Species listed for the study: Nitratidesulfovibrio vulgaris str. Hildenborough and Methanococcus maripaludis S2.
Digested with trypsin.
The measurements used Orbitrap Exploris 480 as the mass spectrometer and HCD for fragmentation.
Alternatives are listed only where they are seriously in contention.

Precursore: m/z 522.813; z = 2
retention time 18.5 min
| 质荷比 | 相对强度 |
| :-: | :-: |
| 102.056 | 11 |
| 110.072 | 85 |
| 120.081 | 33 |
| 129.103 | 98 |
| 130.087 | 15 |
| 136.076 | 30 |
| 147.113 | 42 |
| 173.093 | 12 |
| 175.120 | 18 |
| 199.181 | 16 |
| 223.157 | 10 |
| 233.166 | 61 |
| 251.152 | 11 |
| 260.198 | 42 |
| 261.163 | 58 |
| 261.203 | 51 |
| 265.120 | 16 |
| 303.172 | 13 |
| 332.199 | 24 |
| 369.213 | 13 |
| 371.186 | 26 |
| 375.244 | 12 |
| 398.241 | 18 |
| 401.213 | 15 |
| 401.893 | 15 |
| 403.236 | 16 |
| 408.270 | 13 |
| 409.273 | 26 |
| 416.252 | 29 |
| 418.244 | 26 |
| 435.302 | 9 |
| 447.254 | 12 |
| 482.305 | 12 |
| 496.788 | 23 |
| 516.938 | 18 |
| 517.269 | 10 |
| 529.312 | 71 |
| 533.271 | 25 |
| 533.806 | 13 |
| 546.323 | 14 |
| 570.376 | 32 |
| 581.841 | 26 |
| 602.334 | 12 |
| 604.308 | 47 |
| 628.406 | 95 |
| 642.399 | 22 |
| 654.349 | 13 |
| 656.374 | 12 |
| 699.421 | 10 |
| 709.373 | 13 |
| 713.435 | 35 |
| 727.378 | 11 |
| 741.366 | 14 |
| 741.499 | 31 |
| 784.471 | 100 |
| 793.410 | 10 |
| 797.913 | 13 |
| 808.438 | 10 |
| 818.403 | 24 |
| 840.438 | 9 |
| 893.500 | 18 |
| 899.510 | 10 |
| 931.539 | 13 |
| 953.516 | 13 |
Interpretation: LFAAIPERK
ID confidence: 0.90
PTMs: none
Monoisotopic mass: 1043.6128 Da
Intensity explained: 37%
Bonds covered: 6 of 8
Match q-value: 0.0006
Source protein: Glyceraldehyde-3-phosphate dehydrogenase (gap, Q6M0E6)
Residues: 50-58
Precursor neutral mass: 1043.611 Da
Residues whose order the peaks leave open: P6-R8
Peaks accounted for: y7 784.471, y1-H2O 129.103, y4 529.312, a2 233.166, b2 261.163, y1 147.113, y6 713.435, F immonium 120.081, b3 332.199, y5 642.399, b4 403.236, y1-NH3 130.087, y8 931.539, a4 375.244, E immonium 102.056
Another precursor seems to contribute: EAYHLLVHADGVSR/3 at m/z 522.94, with y1 175.120, y4 418.244, y5 533.271, y6 604.308, b6 727.378, y7 741.366, y8 840.438, y9 953.516